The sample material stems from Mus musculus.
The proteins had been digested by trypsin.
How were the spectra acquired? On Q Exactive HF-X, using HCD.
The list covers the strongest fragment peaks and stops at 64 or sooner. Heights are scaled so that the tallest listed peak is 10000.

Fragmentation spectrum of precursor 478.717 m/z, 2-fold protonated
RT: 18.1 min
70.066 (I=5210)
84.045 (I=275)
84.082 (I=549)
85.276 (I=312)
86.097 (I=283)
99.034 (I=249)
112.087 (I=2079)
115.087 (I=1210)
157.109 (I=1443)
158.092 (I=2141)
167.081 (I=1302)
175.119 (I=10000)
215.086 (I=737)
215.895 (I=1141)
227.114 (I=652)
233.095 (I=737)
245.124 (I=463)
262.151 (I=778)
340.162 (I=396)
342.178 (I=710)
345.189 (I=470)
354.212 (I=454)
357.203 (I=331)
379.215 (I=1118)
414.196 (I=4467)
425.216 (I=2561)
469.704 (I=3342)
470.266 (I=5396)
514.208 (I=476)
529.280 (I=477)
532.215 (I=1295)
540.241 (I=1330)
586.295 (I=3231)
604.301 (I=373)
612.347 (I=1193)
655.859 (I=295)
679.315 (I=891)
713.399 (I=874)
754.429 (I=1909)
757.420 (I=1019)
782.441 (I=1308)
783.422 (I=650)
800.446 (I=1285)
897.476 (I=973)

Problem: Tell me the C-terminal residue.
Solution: Arginine, written R.

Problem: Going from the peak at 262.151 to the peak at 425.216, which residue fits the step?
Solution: The spacing comes out at 163.065. That corresponds to tyrosine (Y), residue mass 163.063.

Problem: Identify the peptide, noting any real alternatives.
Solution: EMRDYSR
Confidence in the match: 99%

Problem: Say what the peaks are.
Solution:
E-H2O immonium 84.045
R-NH3 immonium 112.087
y1-H2O 157.109
y1-NH3 158.092
y1 175.119
a2 233.095
y2-NH3 245.124
y2 262.151
y5-NH3^2 340.162
y6^2 414.196
y3 425.216
b4-H2O 514.208
b4 532.215
y4 540.241
y5-NH3 679.315

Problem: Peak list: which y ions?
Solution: y1, y2, y3, y4 and y6.

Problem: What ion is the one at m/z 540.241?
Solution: The peak at m/z 540.241 comes from y4, that is, the last 4 residues (DYSR), charge 1+.